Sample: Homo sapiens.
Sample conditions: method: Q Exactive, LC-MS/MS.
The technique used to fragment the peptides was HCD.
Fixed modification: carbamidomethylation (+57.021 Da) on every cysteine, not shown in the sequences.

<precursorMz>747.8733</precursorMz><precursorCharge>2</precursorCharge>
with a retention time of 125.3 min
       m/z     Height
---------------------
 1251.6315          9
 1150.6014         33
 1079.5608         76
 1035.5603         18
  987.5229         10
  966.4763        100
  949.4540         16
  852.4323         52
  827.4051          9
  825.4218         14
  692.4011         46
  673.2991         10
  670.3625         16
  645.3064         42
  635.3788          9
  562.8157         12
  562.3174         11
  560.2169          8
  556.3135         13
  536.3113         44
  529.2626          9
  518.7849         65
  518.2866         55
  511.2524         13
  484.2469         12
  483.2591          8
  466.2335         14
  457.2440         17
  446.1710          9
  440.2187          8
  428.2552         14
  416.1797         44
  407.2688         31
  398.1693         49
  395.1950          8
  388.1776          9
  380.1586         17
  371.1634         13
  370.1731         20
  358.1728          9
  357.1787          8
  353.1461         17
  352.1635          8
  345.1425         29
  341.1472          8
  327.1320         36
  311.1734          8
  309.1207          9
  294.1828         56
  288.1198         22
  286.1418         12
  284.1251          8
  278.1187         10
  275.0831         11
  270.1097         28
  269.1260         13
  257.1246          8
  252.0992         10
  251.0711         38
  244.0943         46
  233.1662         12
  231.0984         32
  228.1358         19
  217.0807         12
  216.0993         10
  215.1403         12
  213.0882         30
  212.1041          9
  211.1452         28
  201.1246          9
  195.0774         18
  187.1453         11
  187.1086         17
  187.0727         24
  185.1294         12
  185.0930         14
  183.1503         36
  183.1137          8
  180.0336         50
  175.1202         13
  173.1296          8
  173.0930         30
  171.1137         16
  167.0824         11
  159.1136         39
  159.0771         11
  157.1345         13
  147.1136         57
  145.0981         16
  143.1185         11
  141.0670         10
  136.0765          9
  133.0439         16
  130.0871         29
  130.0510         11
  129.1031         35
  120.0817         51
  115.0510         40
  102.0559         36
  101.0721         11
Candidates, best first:
1. GGQ[Deamidated]TALNCGVELFK | almost certain, 99%
Mods: deamidation on Q3; Calculated mass: 1493.7184 Da; Intensity explained: 56%; Bond coverage: 12 of 13; Protein's organism: Homo sapiens; Residues the ladder does not order: none
Ions assigned:
966.4763 y8
1079.5608 y9
147.1136 y1
294.1828 y2
852.4323 y7
120.0817 imm(F)
398.1693 b5-H2O
692.4011 y6
244.0943 b3
536.3113 y4
416.1797 b5
115.0510 b2
102.0559 imm(E)
327.1320 b4-H2O
129.1031 y1-H2O
1150.6014 y10
231.0984 int. Q[Deamidated]T
407.2688 y3
213.0882 int. Q[Deamidated]T-H2O
173.0930 int. TA
130.0871 y1-NH3
345.1425 b4
270.1097 int. GQ[Deamidated]T-H2O
187.0727 int. GQ[Deamidated]
288.1198 int. GQ[Deamidated]T
228.1358 int. LN
133.0439 imm(C(cam))
949.4540 y8-NH3
145.0981 int. TA-CO
511.2524 b6-H2O
157.1345 int. AL-CO
286.1418 int. GVE
185.1294 int. AL
275.0831 int. NC
159.0771 int. GQ[Deamidated]-CO
216.0993 a3
635.3788 y5
446.1710 int. CGVE
529.2626 b6